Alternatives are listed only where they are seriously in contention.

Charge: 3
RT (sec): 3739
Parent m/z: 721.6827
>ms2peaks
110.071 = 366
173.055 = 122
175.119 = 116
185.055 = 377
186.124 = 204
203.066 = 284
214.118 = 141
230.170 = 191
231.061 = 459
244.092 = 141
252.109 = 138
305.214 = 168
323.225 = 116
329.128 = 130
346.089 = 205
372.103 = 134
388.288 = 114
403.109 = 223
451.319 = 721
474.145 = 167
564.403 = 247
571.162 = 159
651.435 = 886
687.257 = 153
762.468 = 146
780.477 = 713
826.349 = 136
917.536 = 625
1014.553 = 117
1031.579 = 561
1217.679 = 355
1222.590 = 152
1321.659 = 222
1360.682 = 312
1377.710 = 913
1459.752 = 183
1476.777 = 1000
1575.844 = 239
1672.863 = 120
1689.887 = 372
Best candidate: DDDGANVVC[+57.0215]SVNHESLK[+304.2071]
Reliability: very strong
Competing matches: none in contention
PTMs: carbamidomethylation on C9 and a TMTpro tag on K17; Error: +1.3 ppm; Protein's organism: Rattus norvegicus; Observed mass: 2162.026 Da
Interpreted peaks: 110.071 (Imm-H); 173.055 (internal-DG); 186.124 (internal-NV-CO); 203.066 (a2); 214.118 (internal-NV); 231.061 (b2); 244.092 (internal-DGA); 252.109 (internal-NH); 305.214 (tag ion); 346.089 (b3); 403.109 (b4); 451.319 (y1); 474.145 (b5); 564.403 (y2); 571.162 (b6-NH3); 651.435 (y3); 687.257 (b7); 762.468 (y4-H2O); 780.477 (y4); 917.536 (y5); 1014.553 (y6-NH3); 1031.579 (y6); 1217.679 (y8); 1360.682 (y9-NH3); 1377.710 (y9); 1459.752 (y10-NH3); 1476.777 (y10); 1575.844 (y11); 1672.863 (y12-NH3); 1689.887 (y12)

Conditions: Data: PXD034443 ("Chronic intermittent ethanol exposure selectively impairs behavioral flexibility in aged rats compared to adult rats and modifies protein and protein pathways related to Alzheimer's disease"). Species: Rattus norvegicus. Sample details: material: hippocampus; time: aged (70 weeks old at start); extract: phosphopeptide enrichment; tmt mix: ethanol gavage and water gavage rats; fraction: 4. Enzyme used for proteolysis: trypsin. For these measurements the instrument was Q Exactive HF.